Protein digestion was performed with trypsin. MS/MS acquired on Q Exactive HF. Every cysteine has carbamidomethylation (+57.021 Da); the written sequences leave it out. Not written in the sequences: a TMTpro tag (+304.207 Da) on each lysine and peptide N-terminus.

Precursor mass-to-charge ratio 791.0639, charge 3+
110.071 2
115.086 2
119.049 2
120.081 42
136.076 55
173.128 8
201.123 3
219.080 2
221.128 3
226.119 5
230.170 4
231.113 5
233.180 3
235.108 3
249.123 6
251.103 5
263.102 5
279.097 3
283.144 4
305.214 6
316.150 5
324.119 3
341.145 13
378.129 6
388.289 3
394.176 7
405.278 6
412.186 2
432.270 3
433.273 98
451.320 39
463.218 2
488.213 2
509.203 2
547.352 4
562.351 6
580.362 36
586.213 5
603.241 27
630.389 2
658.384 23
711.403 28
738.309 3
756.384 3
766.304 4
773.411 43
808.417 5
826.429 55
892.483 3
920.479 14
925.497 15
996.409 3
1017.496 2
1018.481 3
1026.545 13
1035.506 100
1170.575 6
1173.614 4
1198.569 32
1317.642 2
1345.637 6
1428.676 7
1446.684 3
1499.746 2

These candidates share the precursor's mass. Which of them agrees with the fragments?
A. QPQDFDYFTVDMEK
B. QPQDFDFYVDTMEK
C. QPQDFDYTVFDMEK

Which one? A, QPQDFDYFTVDMEK. The b and y ions that match come to 15 for A, 10 for B and 11 for C.

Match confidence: 0.99
Matched peaks: {"1035.506": "b_6", "433.273": "b_1", "826.429": "y_4", "136.076": "imm Y", "773.411": "b_4", "120.081": "imm F", "451.320": "y_1", "580.362": "y_2", "1198.569": "b_7", "711.403": "y_3", "603.241": "int. PQDFD", "658.384": "b_3", "925.497": "y_5", "920.479": "b_5", "341.145": "int. PQD", "1026.545": "y_6", "173.128": "int. TV-CO", "1428.676": "b_9-H2O", "394.176": "int. YFT-H2O", "305.214": "tag ion", "405.278": "a_1", "1170.575": "a_7", "378.129": "int. DFD", "249.123": "int. FT", "1345.637": "b_8", "562.351": "y_2-H2O", "263.102": "int. DF", "231.113": "int. FT-H2O", "316.150": "int. TVD", "251.103": "int. DY-CO", "226.119": "int. PQ", "808.417": "y_4-H2O", "1173.614": "y_7", "766.304": "int. PQDFDY", "1446.684": "b_9", "1018.481": "b_6-NH3", "235.108": "int. DF-CO", "892.483": "a_5", "201.123": "int. TV", "279.097": "int. DY", "756.384": "b_4-NH3", "221.128": "int. FT-CO", "488.213": "int. PQDF", "630.389": "a_3", "1017.496": "b_6-H2O", "463.218": "int. FTVD", "1317.642": "a_8", "412.186": "int. YFT"}